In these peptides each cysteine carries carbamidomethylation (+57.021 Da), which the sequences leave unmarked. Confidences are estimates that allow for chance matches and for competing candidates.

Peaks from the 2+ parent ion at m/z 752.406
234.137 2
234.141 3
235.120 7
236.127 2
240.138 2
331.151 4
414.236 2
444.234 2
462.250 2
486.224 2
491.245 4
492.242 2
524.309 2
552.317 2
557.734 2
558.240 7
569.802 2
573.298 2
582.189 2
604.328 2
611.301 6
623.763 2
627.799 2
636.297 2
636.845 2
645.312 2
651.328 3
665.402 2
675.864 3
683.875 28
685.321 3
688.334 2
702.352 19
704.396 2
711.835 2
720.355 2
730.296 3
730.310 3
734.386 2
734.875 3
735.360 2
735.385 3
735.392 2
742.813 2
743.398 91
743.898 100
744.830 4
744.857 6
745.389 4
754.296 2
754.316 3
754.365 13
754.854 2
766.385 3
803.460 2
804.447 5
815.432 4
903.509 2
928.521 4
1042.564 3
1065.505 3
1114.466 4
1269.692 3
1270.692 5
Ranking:
  HPNINLLPNTSGAR, probability 90%
PTMs: none
Molecular formula: C64H106N22O20
Calculated monoisotopic mass: 1502.7954 Da
Explained intensity: 66%
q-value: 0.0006
Neutral mass: 1502.797 Da
Order taken from the database: N3-I4, P8-R14
What each peak is:
234.137 2 [?]
234.141 3 [?]
235.120 7 [b2]
236.127 2 [?]
240.138 2 [?]
331.151 4 [b3-18]
414.236 2 [?]
444.234 2 [b4-18]
462.250 2 [b4]
486.224 2 [?]
491.245 4 [?]
492.242 2 [?]
524.309 2 [?]
552.317 2 [int. PNINL]
557.734 2 [?]
558.240 7 [?]
569.802 2 [?]
573.298 2 [?]
582.189 2 [?]
604.328 2 [?]
611.301 6 [?]
623.763 2 [?]
627.799 2 [?]
636.297 2 [?]
636.845 2 [?]
645.312 2 [?]
651.328 3 [?]
665.402 2 [int. PNINLL]
675.864 3 [?]
683.875 28 [y13^2+]
685.321 3 [y7-17]
688.334 2 [?]
702.352 19 [y7]
704.396 2 [?]
711.835 2 [?]
720.355 2 [?]
730.296 3 [?]
730.310 3 [?]
734.386 2 [?]
734.875 3 [?]
735.360 2 [?]
735.385 3 [?]
735.392 2 [?]
742.813 2 [?]
743.398 91 [p-18^2+]
743.898 100 [p-17^2+]
744.830 4 [?]
744.857 6 [?]
745.389 4 [?]
754.296 2 [?]
754.316 3 [?]
754.365 13 [?]
754.854 2 [?]
766.385 3 [?]
803.460 2 [?]
804.447 5 [?]
815.432 4 [y8]
903.509 2 [?]
928.521 4 [y9]
1042.564 3 [y10]
1065.505 3 [?]
1114.466 4 [?]
1269.692 3 [y12]
1270.692 5 [?]

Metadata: The biological source of the sample is Flavobacterium sp. F52. Conditions of this sample: material: whole cells; medium: minimal A medium with glucose. The peptides result from digestion with trypsin. The data come from Orbitrap Fusion.